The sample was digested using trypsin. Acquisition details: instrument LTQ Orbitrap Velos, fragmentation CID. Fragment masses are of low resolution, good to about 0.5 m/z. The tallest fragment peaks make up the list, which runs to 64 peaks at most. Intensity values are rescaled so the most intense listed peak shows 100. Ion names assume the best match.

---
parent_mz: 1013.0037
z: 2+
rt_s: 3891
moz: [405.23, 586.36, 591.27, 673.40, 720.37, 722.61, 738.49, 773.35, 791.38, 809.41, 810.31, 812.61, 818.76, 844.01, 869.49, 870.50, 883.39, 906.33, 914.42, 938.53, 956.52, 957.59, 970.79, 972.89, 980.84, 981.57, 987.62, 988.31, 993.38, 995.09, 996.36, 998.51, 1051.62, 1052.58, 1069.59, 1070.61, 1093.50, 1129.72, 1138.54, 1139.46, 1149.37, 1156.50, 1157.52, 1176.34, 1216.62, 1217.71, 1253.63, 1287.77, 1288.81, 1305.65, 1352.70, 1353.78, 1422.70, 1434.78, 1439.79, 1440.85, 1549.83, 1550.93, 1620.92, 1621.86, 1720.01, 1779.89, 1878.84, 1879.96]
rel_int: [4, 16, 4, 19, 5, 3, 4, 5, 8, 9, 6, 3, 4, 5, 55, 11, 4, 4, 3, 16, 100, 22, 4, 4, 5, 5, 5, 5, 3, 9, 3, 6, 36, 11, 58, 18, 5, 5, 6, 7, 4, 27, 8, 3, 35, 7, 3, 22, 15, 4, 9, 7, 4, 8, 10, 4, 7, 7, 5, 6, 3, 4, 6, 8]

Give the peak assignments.
m/z 586.36: y5
m/z 673.40: y6
m/z 869.49: y8
m/z 956.52: y9
m/z 1069.59: y10
m/z 1216.62: y11
m/z 1287.77: y12
m/z 1434.78: y13
m/z 1549.83: y14
m/z 1620.92: y15
m/z 1720.01: y16
m/z 405.23: b4
m/z 591.27: b6
m/z 738.49: b7
m/z 809.41: b8
m/z 1156.50: b11
m/z 1253.63: b12
m/z 1352.70: b13
m/z 1439.79: b14
m/z 1779.89: b17
m/z 1878.84: b18
m/z 720.37: b7-H2O
m/z 791.38: b8-H2O
m/z 1138.54: b11-H2O
m/z 1422.70: b14-NH3
m/z 938.53: y9-H2O or b9-H2O
m/z 1051.62: b10-H2O or y10-H2O
m/z 810.31: b8 M+1
m/z 870.50: y8 M+1
m/z 957.59: y9 M+1
m/z 1070.61: y10 M+1
m/z 1157.52: b11 M+1
m/z 1217.71: y11 M+1
m/z 1288.81: y12 M+1
m/z 1353.78: b13 M+1
m/z 1440.85: b14 M+1
m/z 1550.93: y14 M+1
m/z 1621.86: y15 M+1

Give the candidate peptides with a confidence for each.
M[+15.9949]TGVADFAFISPVSPQDVK
Match probability: 0.99
Alternative assignments: none

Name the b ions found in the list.
b4, b6, b7, b8, b11, b12, b13, b14, b17 and b18.

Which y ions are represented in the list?
y5, y6, y8, y9, y10, y11, y12, y13, y14, y15 and y16.

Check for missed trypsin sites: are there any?
There are none.

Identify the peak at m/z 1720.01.
Peak at m/z 1720.01, assigned y16: the last 16 residues (VADFAFISPVSPQDVK), charge 1+.